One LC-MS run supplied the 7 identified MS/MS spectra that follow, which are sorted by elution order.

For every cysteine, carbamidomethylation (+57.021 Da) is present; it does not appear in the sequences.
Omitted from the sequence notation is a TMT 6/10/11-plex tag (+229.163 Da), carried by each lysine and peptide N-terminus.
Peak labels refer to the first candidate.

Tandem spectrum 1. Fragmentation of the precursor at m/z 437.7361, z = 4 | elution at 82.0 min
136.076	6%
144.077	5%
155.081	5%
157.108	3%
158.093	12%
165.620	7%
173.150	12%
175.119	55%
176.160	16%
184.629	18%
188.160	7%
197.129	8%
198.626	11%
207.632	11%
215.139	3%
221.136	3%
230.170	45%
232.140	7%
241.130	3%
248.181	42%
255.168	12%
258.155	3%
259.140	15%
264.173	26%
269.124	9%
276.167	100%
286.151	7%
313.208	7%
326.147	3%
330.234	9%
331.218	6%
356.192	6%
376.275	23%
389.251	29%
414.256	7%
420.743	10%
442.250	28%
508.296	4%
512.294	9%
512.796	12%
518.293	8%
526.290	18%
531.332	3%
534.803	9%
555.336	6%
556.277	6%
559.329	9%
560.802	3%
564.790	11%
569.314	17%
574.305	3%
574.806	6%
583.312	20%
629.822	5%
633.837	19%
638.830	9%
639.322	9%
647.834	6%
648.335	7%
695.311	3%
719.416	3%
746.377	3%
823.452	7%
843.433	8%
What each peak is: 157.108 = y(1)-H2O; 158.093 = y(1)-NH3; 175.119 = y(1); 230.170 = tag ion; 258.155 = y(2)-H2O; 259.140 = y(2)-NH3; 276.167 = y(2); 326.147 = int. PGGN; 389.251 = y(3); 442.250 = b(2)-CH4SO; 518.293 = y(4); 555.336 = b(3)-CH4SO; 556.277 = y(10)-NH3(2+); 564.790 = y(10)(2+); 746.377 = y(7); 843.433 = y(8)
Interpretation: M(+15.99)ELERPGGNEITR picked at isotope +1 (confidence 85%) or another sequence or form (confidence 15%)
Chemical formula: C69[13C]4H124N21[15N]O25S

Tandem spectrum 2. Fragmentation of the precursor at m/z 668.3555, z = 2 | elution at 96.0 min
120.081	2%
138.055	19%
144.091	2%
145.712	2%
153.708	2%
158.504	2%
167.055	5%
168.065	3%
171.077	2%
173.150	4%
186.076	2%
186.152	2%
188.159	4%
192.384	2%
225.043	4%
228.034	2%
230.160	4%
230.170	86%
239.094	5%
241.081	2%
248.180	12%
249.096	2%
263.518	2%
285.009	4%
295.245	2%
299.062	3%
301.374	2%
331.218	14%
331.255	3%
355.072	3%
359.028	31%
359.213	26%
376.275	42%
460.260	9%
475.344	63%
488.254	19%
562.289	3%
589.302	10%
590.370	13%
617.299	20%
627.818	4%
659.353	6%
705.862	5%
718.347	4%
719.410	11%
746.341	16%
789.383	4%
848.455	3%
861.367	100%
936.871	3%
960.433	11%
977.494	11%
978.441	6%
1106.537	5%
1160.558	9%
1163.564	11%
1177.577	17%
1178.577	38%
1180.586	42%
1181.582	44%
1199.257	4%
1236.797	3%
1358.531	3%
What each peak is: 230.170 = tag ion; 331.218 = a(1); 359.213 = b(1); 376.275 = y(1); 460.260 = a(2); 475.344 = y(2); 488.254 = b(2); 589.302 = a(3); 590.370 = y(3); 617.299 = b(3); 659.353 = parent-H2O(2+); 718.347 = a(4); 719.410 = y(4); 746.341 = b(4); 848.455 = y(5); 861.367 = b(5); 960.433 = b(6); 977.494 = y(6)
Interpretation: EEEEDVK (confidence 99%)
Chemical formula: C51[13C]8H96N10[15N]2O22
Error: -0.5 ppm

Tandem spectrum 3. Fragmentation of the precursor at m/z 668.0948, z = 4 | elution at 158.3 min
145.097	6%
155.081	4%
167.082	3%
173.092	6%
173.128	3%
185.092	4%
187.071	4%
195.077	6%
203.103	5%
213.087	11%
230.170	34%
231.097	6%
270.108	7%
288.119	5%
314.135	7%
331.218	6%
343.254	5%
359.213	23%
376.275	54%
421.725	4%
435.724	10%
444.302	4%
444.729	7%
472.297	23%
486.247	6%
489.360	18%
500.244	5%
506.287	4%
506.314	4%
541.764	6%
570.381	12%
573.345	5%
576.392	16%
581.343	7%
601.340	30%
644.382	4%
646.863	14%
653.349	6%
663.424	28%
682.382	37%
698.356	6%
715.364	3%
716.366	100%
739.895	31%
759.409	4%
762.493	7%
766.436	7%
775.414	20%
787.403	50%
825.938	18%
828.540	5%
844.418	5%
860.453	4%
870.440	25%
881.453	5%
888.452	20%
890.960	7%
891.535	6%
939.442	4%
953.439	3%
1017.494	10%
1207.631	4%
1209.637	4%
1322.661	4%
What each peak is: 145.097 = int. AT-CO; 155.081 = int. AT-H2O; 173.092 = int. AT; 187.071 = int. DA; 203.103 = int. TE-CO; 213.087 = int. TE-H2O; 230.170 = tag ion; 231.097 = int. TE; 270.108 = int. DAT-H2O; 288.119 = int. DAT; 331.218 = a(1); 359.213 = b(1); 376.275 = y(1); 444.302 = a(2); 472.297 = b(2); 489.360 = y(2); 573.345 = a(3); 576.392 = y(3); 581.343 = y(8)(2+); 601.340 = b(3); 646.863 = y(9)(2+); 663.424 = y(4); 682.382 = y(10)(2+); 698.356 = b(4)-H2O; 716.366 = b(4); 739.895 = y(11)(2+); 759.409 = a(5); 762.493 = y(5); 775.414 = y(12)(2+); 787.403 = b(5); 825.938 = y(13)(2+); 860.453 = a(6); 870.440 = b(6)-H2O; 881.453 = y(14)-H2O(2+); 888.452 = b(6); 891.535 = y(6); 953.439 = b(15)(2+); 1017.494 = b(7)
Interpretation: ELEDATETADAMNREVSSLK picked at isotope +2 (confidence 99%)
Chemical formula: C105[13C]8H189N27[15N]2O42S

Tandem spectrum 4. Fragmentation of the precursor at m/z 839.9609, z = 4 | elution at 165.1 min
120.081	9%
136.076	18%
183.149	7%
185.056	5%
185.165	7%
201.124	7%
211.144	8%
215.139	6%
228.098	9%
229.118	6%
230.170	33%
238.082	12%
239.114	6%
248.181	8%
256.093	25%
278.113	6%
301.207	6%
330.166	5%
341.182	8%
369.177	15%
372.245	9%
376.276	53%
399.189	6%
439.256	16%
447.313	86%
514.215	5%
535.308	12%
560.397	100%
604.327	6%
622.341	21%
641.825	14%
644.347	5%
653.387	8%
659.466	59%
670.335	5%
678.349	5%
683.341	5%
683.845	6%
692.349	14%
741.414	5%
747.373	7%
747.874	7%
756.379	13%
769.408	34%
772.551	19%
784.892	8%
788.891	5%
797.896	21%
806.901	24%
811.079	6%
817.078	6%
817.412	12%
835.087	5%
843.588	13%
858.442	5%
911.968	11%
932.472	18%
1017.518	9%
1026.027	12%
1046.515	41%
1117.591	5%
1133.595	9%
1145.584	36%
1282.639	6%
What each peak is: 120.081 = immonium F; 136.076 = immonium Y; 183.149 = int. PL-CO; 201.124 = int. LD-CO; 211.144 = int. PL; 229.118 = int. LD; 230.170 = tag ion; 239.114 = int. HT; 278.113 = int. YN; 301.207 = b(1); 372.245 = b(2); 376.276 = y(1); 439.256 = int. PLLD; 447.313 = y(2); 535.308 = b(3); 560.397 = y(3); 604.327 = b(4)-H2O; 622.341 = b(4); 641.825 = b(9)(2+); 653.387 = y(10)(2+); 659.466 = y(4); 683.341 = b(10)-H2O(2+); 683.845 = b(10)-H2O(2+) iso1; 692.349 = b(10)(2+); 741.414 = a(5); 747.373 = b(11)-H2O(2+); 747.874 = b(11)-H2O(2+) iso1; 756.379 = b(11)(2+); 769.408 = b(5); 772.551 = y(5); 797.896 = b(12)-H2O(2+); 806.901 = b(12)(2+); 843.588 = y(6); 911.968 = b(14)(2+); 932.472 = b(6); 1017.518 = b(16)-NH3(2+); 1026.027 = b(16)(2+); 1046.515 = b(7); 1117.591 = a(8); 1145.584 = b(8); 1282.639 = b(9)
Interpretation: AAYSFYNVHTQTPLLDLM(+15.99)SDALVLAK picked at isotope +1 (confidence 90%)
Chemical formula: C148[13C]8H245N33[15N]2O44S

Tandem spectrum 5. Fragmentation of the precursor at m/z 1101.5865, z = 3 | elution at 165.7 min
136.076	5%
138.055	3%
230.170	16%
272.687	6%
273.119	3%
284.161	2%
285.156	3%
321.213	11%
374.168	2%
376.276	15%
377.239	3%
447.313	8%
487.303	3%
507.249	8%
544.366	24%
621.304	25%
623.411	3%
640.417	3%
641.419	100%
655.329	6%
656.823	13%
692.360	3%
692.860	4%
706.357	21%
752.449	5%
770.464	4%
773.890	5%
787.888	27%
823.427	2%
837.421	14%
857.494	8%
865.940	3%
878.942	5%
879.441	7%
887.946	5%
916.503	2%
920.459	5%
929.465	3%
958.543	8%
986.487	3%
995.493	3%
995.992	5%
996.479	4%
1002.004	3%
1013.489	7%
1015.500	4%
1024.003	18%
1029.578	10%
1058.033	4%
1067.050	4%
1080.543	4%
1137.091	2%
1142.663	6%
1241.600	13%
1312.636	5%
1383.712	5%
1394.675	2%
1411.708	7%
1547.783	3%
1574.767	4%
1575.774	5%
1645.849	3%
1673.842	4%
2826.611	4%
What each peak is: 136.076 = immonium Y; 230.170 = tag ion; 272.687 = y(3)(2+); 273.119 = int. TNG; 285.156 = int. NGI; 321.213 = y(4)(2+); 374.168 = int. TTNG; 376.276 = y(1); 377.239 = b(1); 447.313 = y(2); 507.249 = b(6)(2+); 544.366 = y(3); 621.304 = b(8)(2+); 623.411 = y(4)-H2O; 641.419 = y(4); 655.329 = b(3); 656.823 = b(9)(2+); 706.357 = b(10)(2+); 752.449 = y(5)-H2O; 770.464 = y(5); 787.888 = b(11)(2+); 837.421 = b(12)(2+); 857.494 = y(6); 878.942 = b(13)-H2O(2+); 879.441 = b(13)-NH3(2+); 887.946 = b(13)(2+); 929.465 = b(14)-H2O(2+); 958.543 = y(7); 986.487 = b(15)-H2O(2+); 995.493 = b(15)(2+); 995.992 = b(15)(2+) iso1; 1013.489 = b(6); 1024.003 = b(16)(2+); 1029.578 = y(8); 1080.543 = b(17)(2+); 1137.091 = b(18)(2+); 1142.663 = y(9); 1241.600 = b(8); 1312.636 = b(9); 1383.712 = a(10); 1394.675 = b(10)-NH3; 1411.708 = b(10); 1574.767 = b(11); 1575.774 = b(11) iso1; 1645.849 = a(12); 1673.842 = b(12)
Interpretation: FYDRSDIDAVYVTTNGIIATSEPPAK picked at isotope +1 (confidence 99%)
Chemical formula: C143[13C]8H235N33[15N]2O47

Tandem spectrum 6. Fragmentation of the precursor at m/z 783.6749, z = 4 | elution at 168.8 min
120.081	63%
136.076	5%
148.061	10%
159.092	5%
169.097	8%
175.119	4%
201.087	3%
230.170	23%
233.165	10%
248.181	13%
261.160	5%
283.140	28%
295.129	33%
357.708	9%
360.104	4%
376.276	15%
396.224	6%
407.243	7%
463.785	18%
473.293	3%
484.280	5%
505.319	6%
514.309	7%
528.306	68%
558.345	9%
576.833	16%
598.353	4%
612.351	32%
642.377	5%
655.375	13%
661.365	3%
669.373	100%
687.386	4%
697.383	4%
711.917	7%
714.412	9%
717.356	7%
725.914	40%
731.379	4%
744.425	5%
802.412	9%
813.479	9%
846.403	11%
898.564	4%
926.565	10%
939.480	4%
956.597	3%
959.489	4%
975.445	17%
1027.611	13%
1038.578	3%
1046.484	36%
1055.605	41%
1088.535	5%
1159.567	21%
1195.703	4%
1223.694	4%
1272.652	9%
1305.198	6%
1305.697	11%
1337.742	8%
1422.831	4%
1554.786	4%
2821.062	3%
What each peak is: 120.081 = immonium F; 148.061 = y(1); 169.097 = int. PA; 201.087 = int. AE; 230.170 = tag ion; 233.165 = int. LF-CO; 261.160 = int. LF; 283.140 = int. PAN; 295.129 = y(2); 357.708 = b(5)(2+); 360.104 = int. DED; 396.224 = int. PANL; 407.243 = b(6)(2+); 463.785 = b(7)(2+); 473.293 = int. KD; 528.306 = b(8)(2+); 576.833 = b(9)(2+); 612.351 = b(10)(2+); 669.373 = b(11)(2+); 687.386 = int. AEEK; 697.383 = b(5)-NH3; 714.412 = b(5); 725.914 = b(12)(2+); 731.379 = int. EEKD; 813.479 = b(6); 898.564 = a(7); 926.565 = b(7); 1027.611 = a(8); 1038.578 = b(8)-NH3; 1055.605 = b(8); 1195.703 = a(10); 1223.694 = b(10); 1305.198 = b(20)(2+); 1305.697 = b(20)(2+) iso1; 1337.742 = b(11)
Interpretation: RAAGEVLEPANLLAEEKDEDLLFE picked at isotope +2 (confidence 90%)
Chemical formula: C133[13C]8H227N31[15N]2O46

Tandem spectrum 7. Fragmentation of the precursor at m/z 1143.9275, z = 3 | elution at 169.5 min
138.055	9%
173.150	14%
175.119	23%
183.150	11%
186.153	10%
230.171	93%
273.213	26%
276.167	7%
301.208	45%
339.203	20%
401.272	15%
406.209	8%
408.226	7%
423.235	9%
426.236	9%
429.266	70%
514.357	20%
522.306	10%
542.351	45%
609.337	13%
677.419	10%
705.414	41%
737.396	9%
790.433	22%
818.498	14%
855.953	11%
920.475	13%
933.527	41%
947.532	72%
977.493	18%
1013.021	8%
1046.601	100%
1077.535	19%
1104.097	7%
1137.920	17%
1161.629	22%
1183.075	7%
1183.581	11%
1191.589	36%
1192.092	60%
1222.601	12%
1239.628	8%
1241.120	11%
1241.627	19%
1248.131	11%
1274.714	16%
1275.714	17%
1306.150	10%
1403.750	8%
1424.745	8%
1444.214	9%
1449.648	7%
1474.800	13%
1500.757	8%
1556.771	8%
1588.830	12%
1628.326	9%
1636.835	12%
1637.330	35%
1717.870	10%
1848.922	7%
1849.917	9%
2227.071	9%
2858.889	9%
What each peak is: 175.119 = y(1); 230.171 = tag ion; 273.213 = a(1); 276.167 = y(2); 301.208 = b(1); 339.203 = int. PIQ; 401.272 = a(2); 406.209 = y(3)-NH3; 423.235 = y(3); 426.236 = int. PIQS; 429.266 = b(2); 514.357 = a(3); 522.306 = y(4); 542.351 = b(3); 609.337 = y(5); 677.419 = a(4); 705.414 = b(4); 737.396 = y(6); 790.433 = b(9)(2+); 818.498 = b(5); 855.953 = b(10)(2+); 920.475 = b(11)(2+); 933.527 = b(6); 947.532 = y(8); 977.493 = b(12)(2+); 1013.021 = b(13)(2+); 1046.601 = y(9); 1077.535 = b(14)(2+); 1161.629 = y(10); 1183.075 = b(16)-NH3(2+); 1183.581 = b(16)-NH3(2+) iso1; 1191.589 = b(16)(2+); 1192.092 = b(16)(2+) iso1; 1222.601 = b(8); 1241.120 = b(17)(2+); 1241.627 = b(17)(2+) iso1; 1248.131 = y(19)(2+); 1274.714 = y(11); 1275.714 = y(11) iso1; 1403.750 = y(12); 1474.800 = y(13); 1588.830 = y(14); 1717.870 = y(15); 1848.922 = y(16); 1849.917 = y(16) iso1
Interpretation: AQLYIDCEKMENAELDVPIQSVFTR picked at isotope +2 (confidence 99%)
Chemical formula: C145[13C]8H245N35[15N]2O47S2

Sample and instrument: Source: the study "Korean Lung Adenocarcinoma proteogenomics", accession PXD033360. The sample originates from Homo sapiens. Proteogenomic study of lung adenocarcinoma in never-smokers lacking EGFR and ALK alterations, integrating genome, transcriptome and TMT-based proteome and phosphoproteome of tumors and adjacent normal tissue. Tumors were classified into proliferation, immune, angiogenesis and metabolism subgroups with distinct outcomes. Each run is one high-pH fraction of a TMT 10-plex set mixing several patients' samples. Sample conditions: material: lung tissue; clinical group: never-smoker lung adenocarcinoma without EGFR or ALK alteration; extract: tryptic peptides, high-pH reversed-phase fraction, global proteome; fraction: 18. The digestion used trypsin. The measurements used Q Exactive as the mass spectrometer and HCD for fragmentation.